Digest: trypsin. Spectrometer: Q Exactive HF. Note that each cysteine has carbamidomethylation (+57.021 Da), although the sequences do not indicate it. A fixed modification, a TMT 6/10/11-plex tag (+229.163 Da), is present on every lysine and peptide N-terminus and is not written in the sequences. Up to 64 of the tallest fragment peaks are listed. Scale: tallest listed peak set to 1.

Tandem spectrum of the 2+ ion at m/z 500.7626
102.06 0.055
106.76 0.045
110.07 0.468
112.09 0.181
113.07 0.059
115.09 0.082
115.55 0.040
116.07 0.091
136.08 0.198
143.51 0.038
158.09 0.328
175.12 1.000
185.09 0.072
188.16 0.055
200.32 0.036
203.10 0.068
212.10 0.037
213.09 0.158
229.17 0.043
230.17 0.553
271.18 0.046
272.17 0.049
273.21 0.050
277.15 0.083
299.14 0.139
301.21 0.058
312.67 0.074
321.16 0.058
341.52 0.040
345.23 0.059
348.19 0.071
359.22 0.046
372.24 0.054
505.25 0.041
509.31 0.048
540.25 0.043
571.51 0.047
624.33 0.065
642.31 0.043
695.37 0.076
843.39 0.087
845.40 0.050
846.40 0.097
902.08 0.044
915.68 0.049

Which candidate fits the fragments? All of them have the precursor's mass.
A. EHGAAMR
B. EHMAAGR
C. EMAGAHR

A, peptide EHGAAMR.

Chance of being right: 90%
Fragment ions:
ion	m/z
y1	175.12
y5	505.25
y6	642.31
b1	359.22
b4	624.33
b4++	312.67
b5	695.37
b5++	348.19
y1-NH3	158.09
immonium E	102.06
immonium H	110.07
immonium R-NH3	112.09
tag ion	230.17